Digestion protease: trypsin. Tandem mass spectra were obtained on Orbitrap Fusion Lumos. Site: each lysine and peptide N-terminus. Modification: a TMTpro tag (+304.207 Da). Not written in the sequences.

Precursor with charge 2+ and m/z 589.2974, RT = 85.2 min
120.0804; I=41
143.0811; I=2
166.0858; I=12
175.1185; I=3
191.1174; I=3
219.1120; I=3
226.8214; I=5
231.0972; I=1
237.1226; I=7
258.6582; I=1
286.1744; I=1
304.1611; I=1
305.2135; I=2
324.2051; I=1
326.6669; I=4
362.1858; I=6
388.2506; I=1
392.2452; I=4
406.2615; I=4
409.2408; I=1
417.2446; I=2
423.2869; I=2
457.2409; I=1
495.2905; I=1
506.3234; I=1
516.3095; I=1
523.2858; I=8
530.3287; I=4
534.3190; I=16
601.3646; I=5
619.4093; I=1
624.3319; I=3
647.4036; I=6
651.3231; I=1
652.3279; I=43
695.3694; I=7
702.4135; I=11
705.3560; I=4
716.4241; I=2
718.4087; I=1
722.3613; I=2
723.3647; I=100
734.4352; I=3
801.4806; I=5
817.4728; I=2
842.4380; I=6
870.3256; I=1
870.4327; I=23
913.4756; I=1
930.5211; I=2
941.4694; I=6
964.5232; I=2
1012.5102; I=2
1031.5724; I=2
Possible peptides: {"SMEAFAAF": "almost certain"}
Modified residues: only the fixed ones
Precursor error: -0.6 ppm
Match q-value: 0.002
Measured neutral mass: 1176.580 Da
Specificity: one end was not made by the enzyme
Order not shown by the fragments: none
Ions assigned: 166.0858 (y1), 237.1226 (y2), 392.2452 (b1), 523.2858 (b2), 652.3279 (b3), 723.3647 (b4), 870.4327 (b5), 941.4694 (b6), 1012.5102 (b7), 219.1120 (y2-H2O), 705.3560 (b4-H2O), 495.2905 (a2), 624.3319 (a3), 695.3694 (a4), 842.4380 (a5), 913.4756 (a6), 143.0811 (internal AA), 120.0804 (Imm-F), 305.2135 (tag ion)